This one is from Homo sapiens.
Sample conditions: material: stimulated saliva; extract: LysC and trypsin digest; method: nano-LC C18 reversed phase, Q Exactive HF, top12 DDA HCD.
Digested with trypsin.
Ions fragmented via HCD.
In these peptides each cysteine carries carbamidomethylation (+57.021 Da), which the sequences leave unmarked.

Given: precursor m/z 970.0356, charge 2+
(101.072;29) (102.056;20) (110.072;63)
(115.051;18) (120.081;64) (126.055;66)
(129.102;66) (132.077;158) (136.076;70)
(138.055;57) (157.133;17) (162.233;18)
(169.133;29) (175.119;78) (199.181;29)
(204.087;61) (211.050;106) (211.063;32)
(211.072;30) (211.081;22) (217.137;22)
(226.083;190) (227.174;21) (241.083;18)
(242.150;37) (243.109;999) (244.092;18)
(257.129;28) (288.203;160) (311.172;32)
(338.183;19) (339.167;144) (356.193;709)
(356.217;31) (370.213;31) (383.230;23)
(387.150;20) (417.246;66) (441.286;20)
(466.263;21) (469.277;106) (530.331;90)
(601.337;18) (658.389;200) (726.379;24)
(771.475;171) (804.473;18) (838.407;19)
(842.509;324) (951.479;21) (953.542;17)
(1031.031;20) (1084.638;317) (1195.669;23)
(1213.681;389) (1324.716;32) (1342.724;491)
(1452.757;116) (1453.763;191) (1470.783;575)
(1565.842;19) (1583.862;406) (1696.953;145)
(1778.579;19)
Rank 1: NQLLQEELEALQLQ[+0.9840]LR (prob. 99%)
Molecular formula: C84H143N23O29 | Intensity explained: 82% | Protein match: Periplakin (PPL, O60437) | Organism: Homo sapiens | Order not shown by the fragments: N1-Q2, L8-E9
Explained peaks:
ion	m/z
y1	175.119
y2	288.203
y3	417.246
y4	530.331
y5	658.389
y6	771.475
y7	842.509
y9	1084.638
y10	1213.681
y11	1342.724
y12	1470.783
y13	1583.862
y14	1696.953
b2	243.109
b3	356.193
b4	469.277
b6	726.379
y8-H2O	953.542
y10-H2O	1195.669
y11-H2O	1324.716
y12-NH3	1453.763
b2-NH3	226.083
b3-H2O	338.183
b3-NH3	339.167
b8-NH3	951.479
a4	441.286
int(LL-CO)	199.181
int(LL)	227.174
int(QL)	242.150
int(LQ[+0.9840]L)	356.217
int(QEE)	387.150
Q immonium	101.072
E immonium	102.056